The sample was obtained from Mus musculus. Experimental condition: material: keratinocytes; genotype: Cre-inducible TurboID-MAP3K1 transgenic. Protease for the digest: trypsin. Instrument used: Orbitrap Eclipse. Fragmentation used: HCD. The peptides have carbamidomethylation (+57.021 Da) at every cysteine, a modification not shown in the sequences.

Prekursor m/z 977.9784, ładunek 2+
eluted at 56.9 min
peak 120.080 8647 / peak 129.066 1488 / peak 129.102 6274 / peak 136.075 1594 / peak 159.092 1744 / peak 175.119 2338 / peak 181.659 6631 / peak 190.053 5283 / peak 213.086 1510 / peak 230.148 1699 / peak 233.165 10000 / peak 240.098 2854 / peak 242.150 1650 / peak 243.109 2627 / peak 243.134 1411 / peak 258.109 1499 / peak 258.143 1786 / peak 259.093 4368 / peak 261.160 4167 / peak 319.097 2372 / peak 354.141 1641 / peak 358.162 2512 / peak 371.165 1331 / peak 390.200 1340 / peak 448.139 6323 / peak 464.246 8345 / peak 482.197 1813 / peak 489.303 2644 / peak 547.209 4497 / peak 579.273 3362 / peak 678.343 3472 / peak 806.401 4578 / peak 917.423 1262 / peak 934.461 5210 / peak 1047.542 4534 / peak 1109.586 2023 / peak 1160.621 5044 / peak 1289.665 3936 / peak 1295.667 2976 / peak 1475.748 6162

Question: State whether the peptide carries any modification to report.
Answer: Yes - acetylation on the N-terminus and oxidation on M1.

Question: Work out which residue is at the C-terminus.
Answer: That is lysine (K).

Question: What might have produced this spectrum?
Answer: [Acetyl]-M[Oxidation]EEVIWEQYTVTLQK, near certain

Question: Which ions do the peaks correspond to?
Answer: {"y(1)-H2O": 129.102, "imm Y": 136.075, "imm W": 159.092, "b(1)": 190.053, "y(2)-NH3": 258.143, "b(2)": 319.097, "int EEV": 358.162, "b(3)": 448.139, "y(4)": 489.303, "b(4)": 547.209, "y(9)": 1109.586, "y(10)": 1295.667}
Likely also present: FLEQQNQVLQTKWELLQQVDTSTR [z=3] - y(1) 175.119, b(2) 261.160, y(4) 464.246, y(5) 579.273, y(6) 678.343, y(7) 806.401, y(8) 934.461, y(9) 1047.542, y(11) 1289.665, y(12) 1475.748